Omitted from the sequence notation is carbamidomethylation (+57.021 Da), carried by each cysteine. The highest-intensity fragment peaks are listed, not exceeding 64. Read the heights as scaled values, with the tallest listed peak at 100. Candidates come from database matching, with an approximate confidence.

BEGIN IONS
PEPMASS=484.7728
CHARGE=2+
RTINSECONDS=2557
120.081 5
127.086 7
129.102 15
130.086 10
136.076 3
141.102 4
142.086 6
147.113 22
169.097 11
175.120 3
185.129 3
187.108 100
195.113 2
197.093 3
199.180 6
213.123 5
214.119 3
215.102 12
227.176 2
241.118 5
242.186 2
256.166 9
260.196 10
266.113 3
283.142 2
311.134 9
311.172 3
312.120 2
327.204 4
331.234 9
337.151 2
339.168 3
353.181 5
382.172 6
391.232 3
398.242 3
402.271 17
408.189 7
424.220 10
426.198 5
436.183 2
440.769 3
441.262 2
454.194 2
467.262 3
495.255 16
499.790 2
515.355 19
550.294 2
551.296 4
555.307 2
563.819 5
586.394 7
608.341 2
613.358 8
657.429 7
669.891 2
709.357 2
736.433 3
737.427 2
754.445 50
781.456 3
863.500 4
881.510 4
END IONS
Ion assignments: y1-H2O = 129.102 | y1-NH3 = 130.086 | y1 = 147.113 | int. AI = 185.129 | a2 = 187.108 | b2-H2O = 197.093 | b2 = 215.102 | y2-H2O = 242.186 | int. AAI = 256.166 | y2 = 260.196 | b3 = 312.120 | int. AAIA = 327.204 | y3 = 331.234 | int. VN[-17.0265]AA = 339.168 | int. N[-17.0265]AAI = 353.181 | y4 = 402.271 | a5 = 426.198 | b5-H2O = 436.183 | b5 = 454.194 | y5 = 515.355 | y6 = 586.394 | y7 = 657.429 | b8 = 709.357 | y8 = 754.445
First choice: DVN[-17.0265]AAIAAIK (90%)
Calculated monoisotopic mass: 967.5338 Da
Precursor mass error: -2.9 ppm
Matched intensity: 64%
Backbone bonds with an ion: 8 of 9
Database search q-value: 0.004
Residues the ladder does not order: D1-V2

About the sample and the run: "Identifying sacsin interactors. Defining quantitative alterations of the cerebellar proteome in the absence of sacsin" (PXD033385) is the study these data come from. Species listed for the study: Homo sapiens and Mus musculus. Sample conditions: strain: C57BL/6; material: cerebellum; genotype: wild type; extract: whole tissue lysate (8 M urea); method: Orbitrap Exploris 480. Digestion: trypsin. Acquired with HCD fragmentation.